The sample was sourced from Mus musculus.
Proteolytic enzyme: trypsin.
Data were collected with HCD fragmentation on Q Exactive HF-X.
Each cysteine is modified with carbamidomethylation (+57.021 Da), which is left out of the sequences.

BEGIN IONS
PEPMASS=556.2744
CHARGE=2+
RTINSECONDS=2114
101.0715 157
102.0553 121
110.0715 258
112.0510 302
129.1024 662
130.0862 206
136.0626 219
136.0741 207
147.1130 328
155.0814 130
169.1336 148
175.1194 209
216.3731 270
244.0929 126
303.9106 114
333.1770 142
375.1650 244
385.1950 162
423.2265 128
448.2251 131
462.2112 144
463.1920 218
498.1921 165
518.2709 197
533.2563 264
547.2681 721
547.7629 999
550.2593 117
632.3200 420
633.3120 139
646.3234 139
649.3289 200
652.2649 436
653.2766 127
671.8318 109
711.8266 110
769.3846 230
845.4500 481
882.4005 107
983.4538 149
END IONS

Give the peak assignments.
y1 147.1130, y3 333.1770, y5 533.2563, y6 632.3200, y7 769.3846, y7²⁺ 385.1950, b2 244.0929, y1-H2O 129.1024, y1-NH3 130.0862, b4-NH3 463.1920, a1 101.0715, prec-H2O²⁺ 547.2681, prec-NH3²⁺ 547.7629, immonium E 102.0553, immonium H 110.0715

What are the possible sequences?
QDVHVAEGEK 99%

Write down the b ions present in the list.
b2.

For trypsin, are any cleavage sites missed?
None.